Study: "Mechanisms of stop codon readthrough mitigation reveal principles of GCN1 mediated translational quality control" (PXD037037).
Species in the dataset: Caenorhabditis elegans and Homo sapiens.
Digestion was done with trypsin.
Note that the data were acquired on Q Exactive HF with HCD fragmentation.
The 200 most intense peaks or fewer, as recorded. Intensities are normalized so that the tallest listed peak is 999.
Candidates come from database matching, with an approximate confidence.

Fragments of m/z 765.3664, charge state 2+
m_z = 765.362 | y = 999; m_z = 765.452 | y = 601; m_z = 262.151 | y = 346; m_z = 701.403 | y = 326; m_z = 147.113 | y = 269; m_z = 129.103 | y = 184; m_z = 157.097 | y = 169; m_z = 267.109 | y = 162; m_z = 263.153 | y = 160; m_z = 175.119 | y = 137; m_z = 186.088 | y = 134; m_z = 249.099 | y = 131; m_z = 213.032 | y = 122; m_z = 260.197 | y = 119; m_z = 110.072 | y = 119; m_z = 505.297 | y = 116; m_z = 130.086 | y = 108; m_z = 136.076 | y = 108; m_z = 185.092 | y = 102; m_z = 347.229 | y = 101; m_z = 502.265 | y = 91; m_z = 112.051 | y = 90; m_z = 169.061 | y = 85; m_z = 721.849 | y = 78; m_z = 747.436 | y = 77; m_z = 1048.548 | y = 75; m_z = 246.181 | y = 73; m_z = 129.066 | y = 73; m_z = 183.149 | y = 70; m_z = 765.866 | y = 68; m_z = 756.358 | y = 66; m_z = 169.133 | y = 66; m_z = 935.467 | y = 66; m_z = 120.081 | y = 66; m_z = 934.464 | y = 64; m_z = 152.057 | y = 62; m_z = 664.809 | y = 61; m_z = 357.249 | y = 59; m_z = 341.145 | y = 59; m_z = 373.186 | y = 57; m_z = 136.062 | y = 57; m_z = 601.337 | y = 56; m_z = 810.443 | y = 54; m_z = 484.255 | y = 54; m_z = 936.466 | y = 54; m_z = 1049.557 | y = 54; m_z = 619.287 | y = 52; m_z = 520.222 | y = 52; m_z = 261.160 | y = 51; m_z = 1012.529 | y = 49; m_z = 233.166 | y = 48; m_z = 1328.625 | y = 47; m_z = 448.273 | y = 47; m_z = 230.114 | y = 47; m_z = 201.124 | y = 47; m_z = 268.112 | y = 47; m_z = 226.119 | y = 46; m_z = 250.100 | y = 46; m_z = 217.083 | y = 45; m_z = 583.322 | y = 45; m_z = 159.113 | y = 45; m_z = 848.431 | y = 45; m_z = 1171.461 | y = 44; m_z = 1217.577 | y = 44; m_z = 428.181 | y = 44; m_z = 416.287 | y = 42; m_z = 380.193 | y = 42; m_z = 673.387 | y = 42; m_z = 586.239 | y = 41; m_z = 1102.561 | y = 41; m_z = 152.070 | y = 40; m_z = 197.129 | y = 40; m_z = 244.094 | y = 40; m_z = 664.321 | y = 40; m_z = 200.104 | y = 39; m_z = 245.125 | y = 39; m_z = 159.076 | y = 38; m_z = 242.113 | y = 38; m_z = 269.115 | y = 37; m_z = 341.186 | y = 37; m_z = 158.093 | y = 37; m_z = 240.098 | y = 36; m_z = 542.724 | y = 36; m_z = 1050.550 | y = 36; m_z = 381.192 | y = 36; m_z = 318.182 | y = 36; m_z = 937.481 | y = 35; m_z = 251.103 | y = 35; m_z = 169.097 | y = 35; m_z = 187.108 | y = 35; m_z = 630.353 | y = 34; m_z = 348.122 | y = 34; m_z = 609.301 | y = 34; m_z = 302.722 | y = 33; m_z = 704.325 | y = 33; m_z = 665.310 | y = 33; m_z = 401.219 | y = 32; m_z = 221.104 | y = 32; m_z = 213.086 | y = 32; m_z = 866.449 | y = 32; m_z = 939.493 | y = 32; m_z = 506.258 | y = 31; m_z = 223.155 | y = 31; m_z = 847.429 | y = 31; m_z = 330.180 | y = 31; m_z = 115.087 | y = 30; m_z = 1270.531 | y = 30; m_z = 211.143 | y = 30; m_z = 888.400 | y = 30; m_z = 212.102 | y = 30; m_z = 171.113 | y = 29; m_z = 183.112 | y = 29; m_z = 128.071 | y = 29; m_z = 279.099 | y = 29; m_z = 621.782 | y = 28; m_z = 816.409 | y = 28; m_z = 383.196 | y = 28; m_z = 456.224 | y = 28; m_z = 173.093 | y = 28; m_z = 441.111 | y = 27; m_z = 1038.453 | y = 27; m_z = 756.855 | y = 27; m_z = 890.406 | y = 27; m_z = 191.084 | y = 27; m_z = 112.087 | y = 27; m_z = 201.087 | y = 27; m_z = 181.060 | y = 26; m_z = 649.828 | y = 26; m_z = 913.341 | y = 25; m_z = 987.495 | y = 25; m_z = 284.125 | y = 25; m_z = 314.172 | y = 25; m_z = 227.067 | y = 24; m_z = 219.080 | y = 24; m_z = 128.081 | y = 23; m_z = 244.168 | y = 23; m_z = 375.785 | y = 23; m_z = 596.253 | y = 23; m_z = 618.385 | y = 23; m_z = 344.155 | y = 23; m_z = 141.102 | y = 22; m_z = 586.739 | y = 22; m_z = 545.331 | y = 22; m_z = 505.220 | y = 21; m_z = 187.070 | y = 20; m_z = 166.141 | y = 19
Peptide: SPQDYEHQEGVLK
Probability: 0.99
Modifications: none
Molecular formula: C66H100N18O24
Error: +1.6 ppm
Share of listed intensity explained: 33%
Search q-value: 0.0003
From protein: Calx-beta domain-containing protein (ncx-1, G5EF08)
Residues: 557-569
Fragment annotation: y1 = 147.11, y2 = 260.20, y4 = 416.29, y5 = 545.33, y6 = 673.39, y7 = 810.44, y8 = 939.49, y9 = 1102.56, y10 = 1217.58, y10^2+ = 609.30, y12^2+ = 721.85, b2 = 185.09, b4 = 428.18, b10 = 1171.46, b10^2+ = 586.24, b11 = 1270.53, y1-18 = 129.10, y1-17 = 130.09, y11-17 = 1328.63, y11-18^2+ = 664.32, y11-17^2+ = 664.81, a2 = 157.10, parent-18^2+ = 756.36, parent^2+ = 765.36, int. PQD = 341.15, imm H = 110.07, imm Y = 136.08, b10^2+ 13C = 586.74, y11-17^2+ 13C = 665.31, parent-18^2+ 13C = 756.86, parent^2+ 13C = 765.87